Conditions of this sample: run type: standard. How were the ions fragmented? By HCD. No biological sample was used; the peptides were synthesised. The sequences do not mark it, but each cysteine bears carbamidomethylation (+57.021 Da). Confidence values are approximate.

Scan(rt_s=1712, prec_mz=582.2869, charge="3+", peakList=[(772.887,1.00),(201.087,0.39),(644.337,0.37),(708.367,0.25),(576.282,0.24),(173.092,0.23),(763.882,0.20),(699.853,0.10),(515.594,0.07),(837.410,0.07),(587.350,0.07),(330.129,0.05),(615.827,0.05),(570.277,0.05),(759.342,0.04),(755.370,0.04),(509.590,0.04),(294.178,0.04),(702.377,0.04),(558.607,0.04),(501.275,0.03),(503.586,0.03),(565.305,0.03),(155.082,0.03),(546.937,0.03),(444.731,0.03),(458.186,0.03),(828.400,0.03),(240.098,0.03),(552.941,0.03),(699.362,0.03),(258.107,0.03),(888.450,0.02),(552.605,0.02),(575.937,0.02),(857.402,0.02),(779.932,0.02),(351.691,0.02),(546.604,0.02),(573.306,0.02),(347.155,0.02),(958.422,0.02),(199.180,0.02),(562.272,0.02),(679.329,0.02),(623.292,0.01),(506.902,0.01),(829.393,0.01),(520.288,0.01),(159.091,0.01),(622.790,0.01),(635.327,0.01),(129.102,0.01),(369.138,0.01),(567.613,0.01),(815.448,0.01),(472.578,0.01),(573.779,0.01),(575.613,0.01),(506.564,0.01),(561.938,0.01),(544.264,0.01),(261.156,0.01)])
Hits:
1. AEEQGTQLWDPTKNK | almost certain, 99%
PTMs: none
Chemical formula: C75H117N21O27
Calculated mass: 1743.8428 Da
Explained intensity: 85%
Backbone bonds with an ion: 11 of 14
Measured neutral mass: 1743.839 Da
Order not shown by the fragments: P11-K13, N14-K15
Annotation: y1-H2O at 129.102, W immonium at 159.091, a2 at 173.092, b2 at 201.087, int(EQ-H2O) at 240.098, int(EQ) at 258.107, y2 at 261.156, y5^2 at 294.178, b3 at 330.129, y6^2 at 351.691, y7^2 at 444.731, b4 at 458.186, y12^3 at 472.578, y8^2 at 501.275, y13^3 at 515.594, y14^3 at 558.607, y9^2 at 565.305, p-H2O^3 at 576.282, y5 at 587.350, y10^2 at 615.827, y11-H2O^2 at 635.327, y11^2 at 644.337, y12-H2O^2 at 699.362, y12-NH3^2 at 699.853, y6 at 702.377, y12^2 at 708.367, y13-H2O^2 at 763.882, y13^2 at 772.887, y14-H2O^2 at 828.400, y14^2 at 837.410, b8 at 857.402, y7 at 888.450